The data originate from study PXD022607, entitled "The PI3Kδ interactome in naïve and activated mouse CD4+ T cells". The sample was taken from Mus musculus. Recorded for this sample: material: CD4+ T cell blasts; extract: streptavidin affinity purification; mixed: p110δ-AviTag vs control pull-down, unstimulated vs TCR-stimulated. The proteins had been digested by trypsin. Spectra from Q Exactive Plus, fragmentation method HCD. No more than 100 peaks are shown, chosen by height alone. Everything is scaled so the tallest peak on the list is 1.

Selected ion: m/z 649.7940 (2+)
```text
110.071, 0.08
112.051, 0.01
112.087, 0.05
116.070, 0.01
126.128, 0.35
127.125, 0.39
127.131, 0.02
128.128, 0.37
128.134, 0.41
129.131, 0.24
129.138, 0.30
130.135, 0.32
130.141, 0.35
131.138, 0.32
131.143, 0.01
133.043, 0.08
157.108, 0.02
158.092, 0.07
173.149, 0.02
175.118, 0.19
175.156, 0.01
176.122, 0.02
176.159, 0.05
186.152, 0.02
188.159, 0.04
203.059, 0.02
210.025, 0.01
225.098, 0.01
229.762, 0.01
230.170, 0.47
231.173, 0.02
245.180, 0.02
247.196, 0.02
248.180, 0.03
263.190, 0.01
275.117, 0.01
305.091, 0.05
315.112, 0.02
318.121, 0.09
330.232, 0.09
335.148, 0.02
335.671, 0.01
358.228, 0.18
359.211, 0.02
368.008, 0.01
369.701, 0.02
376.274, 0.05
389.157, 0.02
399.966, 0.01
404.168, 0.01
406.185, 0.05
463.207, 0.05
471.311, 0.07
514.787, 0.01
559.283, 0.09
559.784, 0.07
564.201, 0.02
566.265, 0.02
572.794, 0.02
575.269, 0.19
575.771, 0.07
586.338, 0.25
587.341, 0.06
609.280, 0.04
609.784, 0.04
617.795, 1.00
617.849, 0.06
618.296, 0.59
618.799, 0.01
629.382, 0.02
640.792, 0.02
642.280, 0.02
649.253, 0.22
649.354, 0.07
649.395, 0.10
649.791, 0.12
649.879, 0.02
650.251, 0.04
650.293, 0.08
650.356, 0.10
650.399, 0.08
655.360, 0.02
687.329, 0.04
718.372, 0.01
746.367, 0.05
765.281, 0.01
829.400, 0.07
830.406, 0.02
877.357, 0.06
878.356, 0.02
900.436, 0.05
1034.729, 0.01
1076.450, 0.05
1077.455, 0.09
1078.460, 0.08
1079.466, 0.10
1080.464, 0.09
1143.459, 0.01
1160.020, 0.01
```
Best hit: (+229.16)-QLDC(+57.02)M(+15.99)AC(+57.02)R [near certain, 99%]
Modifications: a TMT 6/10/11-plex tag on the N-terminus, carbamidomethylation on C4, oxidation on M5 and carbamidomethylation on C7; Chemical formula: C47[13C]4H88N15[15N]O17S3; Calculated monoisotopic mass: 1297.5780 Da; Error: -3.5 ppm; Backbone bonds with an ion: 7 of 7; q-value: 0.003; From protein: snRNA-activating protein complex subunit 4 (Snapc4, Q8BP86); Location: 1270-1277; Precursor neutral mass: 1297.573 Da
Labelled peaks: 175.118 y1, 335.148 y2, 406.185 y3, 358.228 b1, 471.311 b2, 586.338 b3, 746.367 b4, 157.108 y1-H2O, 158.092 y1-NH3, 318.121 y2-NH3, 389.157 y3-NH3, 649.253 y5-CH4SO, 877.357 y7-CH4SO, 829.400 b5-CH4SO, 900.436 b6-CH4SO, 330.232 a1, 718.372 a4, 617.795 precursor-CH4SO++, 640.792 precursor-H2O++, 649.791 precursor++, 112.087 R-NH3 immonium, 133.043 C(cam) immonium, 230.170 whole tag, 126.128 reporter, 127.125 reporter, 127.131 reporter, 128.128 reporter, 128.134 reporter, 129.131 reporter, 129.138 reporter, 130.135 reporter, 130.141 reporter, 131.138 reporter, 131.143 reporter, 176.122 y1 isotope, 231.173 whole tag isotope, 587.341 b3 isotope, 618.296 precursor-CH4SO++ isotope, 618.799 precursor-CH4SO++ 2nd isotope, 650.293 precursor++ isotope, 830.406 b5-CH4SO isotope, 878.356 y7-CH4SO isotope